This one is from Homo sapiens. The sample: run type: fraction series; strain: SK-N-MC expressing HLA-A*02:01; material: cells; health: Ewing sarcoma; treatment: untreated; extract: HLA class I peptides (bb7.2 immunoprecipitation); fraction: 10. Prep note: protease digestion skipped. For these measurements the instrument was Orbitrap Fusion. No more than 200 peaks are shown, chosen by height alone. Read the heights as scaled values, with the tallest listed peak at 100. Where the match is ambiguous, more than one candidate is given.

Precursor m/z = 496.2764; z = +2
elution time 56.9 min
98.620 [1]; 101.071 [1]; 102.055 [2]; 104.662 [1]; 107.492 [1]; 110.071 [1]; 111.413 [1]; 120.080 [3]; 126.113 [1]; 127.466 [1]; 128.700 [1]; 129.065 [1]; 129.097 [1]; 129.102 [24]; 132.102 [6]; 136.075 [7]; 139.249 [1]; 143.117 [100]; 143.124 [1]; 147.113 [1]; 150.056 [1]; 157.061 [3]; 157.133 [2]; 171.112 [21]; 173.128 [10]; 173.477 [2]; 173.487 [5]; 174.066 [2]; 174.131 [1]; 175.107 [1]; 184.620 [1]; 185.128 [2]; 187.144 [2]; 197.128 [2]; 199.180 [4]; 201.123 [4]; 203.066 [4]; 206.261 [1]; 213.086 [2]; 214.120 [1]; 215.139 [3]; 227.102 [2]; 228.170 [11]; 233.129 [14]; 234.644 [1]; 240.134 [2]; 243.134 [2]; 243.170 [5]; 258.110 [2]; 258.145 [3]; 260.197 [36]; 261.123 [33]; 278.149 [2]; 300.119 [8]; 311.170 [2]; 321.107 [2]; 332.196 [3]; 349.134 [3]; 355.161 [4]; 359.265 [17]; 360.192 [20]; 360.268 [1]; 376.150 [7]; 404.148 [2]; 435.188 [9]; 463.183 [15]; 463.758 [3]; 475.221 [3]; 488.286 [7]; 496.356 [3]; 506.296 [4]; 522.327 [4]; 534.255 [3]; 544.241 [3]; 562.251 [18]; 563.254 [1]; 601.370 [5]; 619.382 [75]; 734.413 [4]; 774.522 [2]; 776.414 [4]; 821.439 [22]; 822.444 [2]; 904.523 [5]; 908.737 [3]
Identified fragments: 132.102 [y1+ +L], 260.197 [y2+ +K], 359.265 [y3+ +V], 522.327 [y4+ +Y], 619.382 [y5+ +P], 734.413 [y6+ +D], 821.439 [y7+ +S], 171.112 [b2+ +GL], 258.145 [b3+ +S], 243.170 [y2-NH3+], 240.134 [b3-H2O+], 355.161 [b4-H2O+], 143.117 [a2+], 173.128 [int. LS-CO], 201.123 [int. LS], 203.066 [int. SD], 213.086 [int. DP], 228.170 [int. VK], 233.129 [int. PY-CO], 261.123 [int. PY], 300.119 [int. SDP], 360.192 [int. PYV], 376.150 [int. DPY], 463.183 [int. SDPY], 475.221 [int. DPYV], 488.286 [int. PYVK], 136.075 [imm Y], 360.268 [y3+ isotope], 822.444 [y7+ isotope]
What it could be:
1. GLSDPYVKL (confidence 0.85)
2. GLSDPYVKI (confidence 0.10)
Leucine and isoleucine cannot be told apart here.
Calculated mass: 990.5386 Da; Precursor error: -0.4 ppm; Share of listed intensity explained: 73%; Bond coverage: 7 of 8; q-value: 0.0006; Order not shown by the fragments: G1-L2